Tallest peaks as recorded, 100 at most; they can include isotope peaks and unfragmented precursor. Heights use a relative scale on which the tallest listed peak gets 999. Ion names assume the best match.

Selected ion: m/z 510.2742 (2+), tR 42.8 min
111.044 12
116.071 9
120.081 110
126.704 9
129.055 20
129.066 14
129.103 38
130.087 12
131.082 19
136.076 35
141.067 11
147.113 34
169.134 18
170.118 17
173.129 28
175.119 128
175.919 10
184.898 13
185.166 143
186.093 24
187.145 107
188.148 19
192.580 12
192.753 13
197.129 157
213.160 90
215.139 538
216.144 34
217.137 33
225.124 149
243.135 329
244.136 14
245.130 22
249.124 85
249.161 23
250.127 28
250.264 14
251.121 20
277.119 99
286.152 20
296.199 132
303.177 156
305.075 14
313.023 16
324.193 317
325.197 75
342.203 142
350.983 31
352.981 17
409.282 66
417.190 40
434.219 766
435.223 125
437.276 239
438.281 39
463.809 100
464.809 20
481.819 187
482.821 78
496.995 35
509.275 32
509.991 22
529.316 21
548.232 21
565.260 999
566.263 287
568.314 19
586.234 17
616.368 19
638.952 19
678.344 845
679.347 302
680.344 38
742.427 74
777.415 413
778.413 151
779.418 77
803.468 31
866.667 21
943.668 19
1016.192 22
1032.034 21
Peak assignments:
175.119  y1 +R
303.177  y2 +Q
434.219  y3 +M
565.260  y4 +M
678.344  y5 +L
777.415  y6 +V
243.135  b2 +EL
342.203  b3 +V
286.152  y2-NH3
417.190  y3-NH3
548.232  y4-NH3
225.124  b2-H2O
324.193  b3-H2O
437.276  b4-H2O
568.314  b5-H2O
215.139  a2
185.166  int LV-CO
213.160  int LV
217.137  int LM-CO
245.130  int LM
216.144  a2 isotope
244.136  b2 isotope
325.197  b3-H2O isotope
435.223  y3 isotope
438.281  b4-H2O isotope
566.263  y4 isotope
679.347  y5 isotope
680.344  y5 2nd isotope
778.413  y6 isotope
779.418  y6 2nd isotope
First choice: ELVLMMQR [0.99]
PTMs: none
Molecular formula: C43H78N12O12S2
Monoisotopic mass: 1018.5304 Da
Mass error: +3.4 ppm
Protein match: Protein TFG (TFG, Q92734)
Observed mass: 1018.534 Da
Order not fixed by the main ion series: E1-L2

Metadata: Organism(s): Homo sapiens. Fragmentation | HCD.